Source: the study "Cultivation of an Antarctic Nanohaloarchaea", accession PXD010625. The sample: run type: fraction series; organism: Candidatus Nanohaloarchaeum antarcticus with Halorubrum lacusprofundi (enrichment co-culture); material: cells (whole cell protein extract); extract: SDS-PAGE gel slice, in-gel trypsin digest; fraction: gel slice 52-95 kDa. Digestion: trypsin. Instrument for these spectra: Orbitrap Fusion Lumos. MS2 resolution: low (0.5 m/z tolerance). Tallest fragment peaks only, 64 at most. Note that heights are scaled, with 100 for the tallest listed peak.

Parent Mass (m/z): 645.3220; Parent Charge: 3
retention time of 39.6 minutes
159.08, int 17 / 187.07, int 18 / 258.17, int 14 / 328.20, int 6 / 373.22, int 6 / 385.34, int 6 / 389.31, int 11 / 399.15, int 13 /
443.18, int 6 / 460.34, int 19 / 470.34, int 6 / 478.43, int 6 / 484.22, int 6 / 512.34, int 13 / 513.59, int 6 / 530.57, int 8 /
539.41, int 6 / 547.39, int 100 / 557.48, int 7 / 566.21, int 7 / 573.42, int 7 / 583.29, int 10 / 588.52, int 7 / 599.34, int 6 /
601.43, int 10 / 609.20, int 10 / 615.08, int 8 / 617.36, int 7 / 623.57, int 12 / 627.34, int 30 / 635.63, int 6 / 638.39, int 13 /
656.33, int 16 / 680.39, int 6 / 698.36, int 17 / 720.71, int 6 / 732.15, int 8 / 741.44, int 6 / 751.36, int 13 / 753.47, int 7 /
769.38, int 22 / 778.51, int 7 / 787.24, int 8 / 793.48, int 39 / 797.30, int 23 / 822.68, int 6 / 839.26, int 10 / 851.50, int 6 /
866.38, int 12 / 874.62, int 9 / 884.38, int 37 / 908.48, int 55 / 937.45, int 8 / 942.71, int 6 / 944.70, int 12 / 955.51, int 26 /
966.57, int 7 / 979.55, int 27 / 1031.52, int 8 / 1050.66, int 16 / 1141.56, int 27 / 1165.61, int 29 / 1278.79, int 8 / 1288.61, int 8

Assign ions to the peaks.
* 389.31 = y3 +TLR
* 460.34 = y4 +A
* 547.39 = y5 +S
* 793.48 = y7 +FV
* 908.48 = y8 +D
* 979.55 = y9 +A
* 1050.66 = y10 +A
* 1165.61 = y11 +D
* 583.29 = y11(2+)
* 1278.79 = y12 +I
* 839.26 = y16(2+)
* 874.62 = y17(2+) +A
* 187.07 = b2 +SV
* 258.17 = b3 +A
* 470.34 = b5 +PD
* 656.33 = b7 +DA
* 769.38 = b8 +I
* 884.38 = b9 +D
* 955.51 = b10 +A
* 478.43 = b10(2+)
* 1141.56 = b12 +AD
* 1288.61 = b13 +F
* 638.39 = b7-H2O
* 751.36 = b8-H2O
* 866.38 = b9-H2O
* 937.45 = b10-H2O
* 159.08 = a2
* 741.44 = a8

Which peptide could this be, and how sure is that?
SVAPDDAIDAADFVSATLR (99%)

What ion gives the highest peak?
The signal at m/z 547.39 corresponds to y5, namely the last 5 residues (SATLR), charge 1+.

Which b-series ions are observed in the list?
b2, b3, b5, b7, b8, b9, b10, b12 and b13.

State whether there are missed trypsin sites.
Missed cleavages: none.

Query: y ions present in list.
y3, y4, y5, y7, y8, y9, y10, y11, y12, y16 and y17.